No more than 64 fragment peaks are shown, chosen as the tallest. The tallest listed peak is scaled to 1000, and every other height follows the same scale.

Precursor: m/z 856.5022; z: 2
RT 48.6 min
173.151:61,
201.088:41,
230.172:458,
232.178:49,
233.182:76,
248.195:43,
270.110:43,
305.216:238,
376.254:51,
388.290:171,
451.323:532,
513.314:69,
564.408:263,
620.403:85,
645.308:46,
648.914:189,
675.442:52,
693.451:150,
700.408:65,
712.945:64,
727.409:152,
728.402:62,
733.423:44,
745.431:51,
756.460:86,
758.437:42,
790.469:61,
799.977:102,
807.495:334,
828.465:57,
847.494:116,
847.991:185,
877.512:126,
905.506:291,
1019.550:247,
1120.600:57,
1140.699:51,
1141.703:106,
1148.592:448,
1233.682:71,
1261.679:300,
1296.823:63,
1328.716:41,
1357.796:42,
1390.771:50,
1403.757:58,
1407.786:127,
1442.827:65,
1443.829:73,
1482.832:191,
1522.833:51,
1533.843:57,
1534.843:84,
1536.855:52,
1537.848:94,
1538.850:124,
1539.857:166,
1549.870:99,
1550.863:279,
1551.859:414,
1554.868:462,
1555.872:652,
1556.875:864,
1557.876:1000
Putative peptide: [Acetyl]-ASSQGK[TMTpro]NELK[TMTpro]
Chance of being right: 99%
Not ruled out: nothing close
PTMs: acetylation on the N-terminus, a TMTpro tag on K6 and a TMTpro tag on K10
Calculated monoisotopic mass: 1710.9761 Da
Precursor mass error: +8.0 ppm
Backbone bonds with an ion: 9 of 9
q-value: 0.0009
From protein: PI-PLC X domain-containing protein 3 (Plcxd3, Q8BLJ3)
Species: Mus musculus
Order taken from the database: none
Peak annotations:
- 451.323: y1
- 564.408: y2
- 693.451: y3
- 807.495: y4
- 620.403: y5++
- 1296.823: y6
- 648.914: y6++
- 712.945: y7++
- 756.460: y8++
- 799.977: y9++
- 201.088: b2
- 905.506: b6
- 1019.550: b7
- 1148.592: b8
- 1261.679: b9
- 675.442: y3-H2O
- 790.469: y4-NH3
- 270.110: b3-H2O
- 877.512: a6
- 1120.600: a8
- 1233.682: a9
- 847.494: prec-H2O++
- 847.991: prec-NH3++
- 733.423: internal-GK[TMTpro]NE
- 305.216: tag ion

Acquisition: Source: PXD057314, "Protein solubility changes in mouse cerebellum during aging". Sample origin: Mus musculus. Tissue fractions separated on short gels, in-gel trypsin digestion, TMT 18-plex labelling, pooling, basic pH RP offline fractionation, then nano C18 RP LC-MS/MS (90 min) on Orbitrap Exploris 480 in data-dependent HCD mode. Sample details: run type: fraction series; material: cerebellum; fraction: 64. Digest: trypsin. Note that the data were acquired on Orbitrap Exploris 480 with HCD fragmentation.